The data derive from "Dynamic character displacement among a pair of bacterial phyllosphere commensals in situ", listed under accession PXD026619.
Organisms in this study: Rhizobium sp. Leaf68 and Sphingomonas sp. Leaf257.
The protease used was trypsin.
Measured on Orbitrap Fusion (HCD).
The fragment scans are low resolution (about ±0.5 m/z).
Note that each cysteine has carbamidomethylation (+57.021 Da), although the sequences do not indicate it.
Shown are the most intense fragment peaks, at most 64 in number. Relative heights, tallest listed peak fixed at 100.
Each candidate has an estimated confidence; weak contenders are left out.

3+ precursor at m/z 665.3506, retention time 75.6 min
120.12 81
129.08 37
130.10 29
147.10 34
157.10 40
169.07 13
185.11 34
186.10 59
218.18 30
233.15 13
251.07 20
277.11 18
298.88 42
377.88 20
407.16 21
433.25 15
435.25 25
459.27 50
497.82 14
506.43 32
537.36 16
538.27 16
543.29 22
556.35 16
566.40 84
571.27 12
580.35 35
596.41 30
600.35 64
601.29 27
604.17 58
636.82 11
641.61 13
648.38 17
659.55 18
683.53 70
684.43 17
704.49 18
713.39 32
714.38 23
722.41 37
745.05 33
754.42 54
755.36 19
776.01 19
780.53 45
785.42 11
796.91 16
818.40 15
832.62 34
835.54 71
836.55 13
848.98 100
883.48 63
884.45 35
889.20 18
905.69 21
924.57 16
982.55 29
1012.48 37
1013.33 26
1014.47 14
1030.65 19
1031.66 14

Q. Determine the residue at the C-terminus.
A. The residue is lysine (K).

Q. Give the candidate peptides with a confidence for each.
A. ALLHASELFEEASHGALAK [high, 99%]

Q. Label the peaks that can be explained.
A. 120.12 is immonium F | 129.08 is y_1-H2O | 147.10 is y_1 | 157.10 is a_2 | 185.11 is b_2 | 218.18 is y_2 | 298.88 is y_6++ | 377.88 is y_8++ | 433.25 is y_9-H2O++ | 435.25 is b_4 | 459.27 is y_5 | 497.82 is y_10-H2O++ | 506.43 is b_5 or y_10++ | 556.35 is b_10++ | 566.40 is y_16+++ | 571.27 is y_11-H2O++ | 580.35 is y_11++ | 596.41 is y_6 | 604.17 is y_17+++ | 636.82 is y_12++ | 659.55 is parent-H2O+++ | 683.53 is y_7 | 684.43 is y_7 isotope | 722.41 is b_7 | 745.05 is y_14++ | 754.42 is y_8 | 755.36 is y_8 isotope | 780.53 is y_15++ | 796.91 is b_15++ | 832.62 is b_16++ | 835.54 is b_8 | 836.55 is b_8 isotope | 848.98 is y_16++ | 883.48 is y_9 | 884.45 is y_9 isotope | 889.20 is b_17++ | 905.69 is y_17++ | 924.57 is b_18++ | 982.55 is b_9 | 1012.48 is y_10 | 1013.33 is y_10 isotope

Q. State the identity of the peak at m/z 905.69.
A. That peak, m/z 905.69, is y_17++: the last 17 residues (LHASELFEEASHGALAK), charge 2+.